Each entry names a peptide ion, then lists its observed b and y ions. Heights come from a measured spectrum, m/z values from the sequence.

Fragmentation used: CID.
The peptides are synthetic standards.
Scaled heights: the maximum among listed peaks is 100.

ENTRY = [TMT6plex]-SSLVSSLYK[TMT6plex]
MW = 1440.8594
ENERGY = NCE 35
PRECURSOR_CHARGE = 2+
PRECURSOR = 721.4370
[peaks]
317.202|13.00 "b1"; 376.276|48.00 "y1"; 404.234|27.00 "b2";
517.318|60.01 "b3"; 539.339|50.98 "y2"; 563.339|2.00 "y8^2";
616.387|64.99 "b4"; 652.423|23.00 "y3"; 703.419|39.99 "b5";
739.455|32.01 "y4"; 790.451|20.00 "b6"; 826.487|100.00 "y5";
903.535|28.00 "b7"; 925.556|50.98 "y6"; 1038.640|18.01 "y7";
1066.598|27.00 "b8"; 1125.672|22.00 "y8"
END

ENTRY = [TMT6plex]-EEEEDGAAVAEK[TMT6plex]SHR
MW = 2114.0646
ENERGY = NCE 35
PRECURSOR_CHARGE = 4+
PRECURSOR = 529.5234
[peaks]
175.119|3.00 "y1"; 312.178|1.00 "y2"; 319.521|3.00 "y6^3";
352.543|11.00 "y7^3"; 359.213|2.00 "b1"; 376.223|21.00 "y8^3";
378.738|11.00 "y4^2"; 399.210|3.00 "y3"; 399.902|7.00 "y9^3";
418.909|16.00 "y10^3"; 443.259|21.00 "y5^2"; 457.251|20.00 "y11^3";
478.777|62.01 "y6^2"; 488.255|9.00 "b2"; 500.265|3.00 "y12^3";
563.830|100.00 "y8^2"; 599.349|20.00 "y9^2"; 617.298|21.00 "b3";
627.859|32.01 "y10^2"; 647.658|2.00 "b14^3"; 685.373|32.01 "y11^2";
746.341|11.00 "b4"; 749.894|3.00 "y12^2"; 861.368|6.00 "b5";
918.389|17.00 "b6"; 970.984|4.00 "b14^2"; 989.426|7.00 "b7";
1060.463|7.00 "b8"
END

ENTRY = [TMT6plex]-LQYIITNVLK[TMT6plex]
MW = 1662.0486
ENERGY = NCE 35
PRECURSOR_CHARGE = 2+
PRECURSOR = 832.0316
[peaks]
343.254|31.01 "b1"; 376.276|52.98 "y1"; 471.313|54.00 "b2";
489.360|48.00 "y2"; 588.428|21.00 "y3"; 634.376|75.00 "b3";
702.471|35.01 "y4"; 747.460|100.00 "b4"; 803.519|87.01 "y5";
860.544|64.99 "b5"; 916.603|97.02 "y6"; 961.592|28.00 "b6";
1029.687|52.00 "y7"; 1075.635|28.00 "b7"; 1174.703|52.98 "b8";
1192.750|54.00 "y8"; 1287.787|38.99 "b9"; 1320.809|52.98 "y9"
END